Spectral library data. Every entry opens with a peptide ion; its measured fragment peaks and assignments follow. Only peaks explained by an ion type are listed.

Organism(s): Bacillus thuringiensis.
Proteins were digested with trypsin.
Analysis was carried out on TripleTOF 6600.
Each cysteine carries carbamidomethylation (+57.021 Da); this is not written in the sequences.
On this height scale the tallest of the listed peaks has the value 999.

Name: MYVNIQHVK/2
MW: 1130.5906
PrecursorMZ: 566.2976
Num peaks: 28
101.07 112 imm. Q
104.05 238 imm. M
110.07 127 imm. H
129.10 205 y1-H2O
130.08 90 y1-NH3
136.08 285 imm. Y
147.11 167 y1
235.14 101 internal YV-CO
246.18 108 y2
263.14 61 internal YV
267.12 852 a2
295.11 450 b2
365.19 51 internal QHV
383.24 151 y3
394.18 117 b3
455.26 51 internal VNIQ
500.78 126 y8++
511.30 157 y4
604.28 57 b5-NH3
624.38 233 y5
721.40 90 y6-NH3
732.34 51 b6-NH3
738.42 603 y6
837.49 999 y7
886.42 70 b7
985.49 89 b8
1000.56 248 y8
1131.59 694 p
Reliability: strong, 90%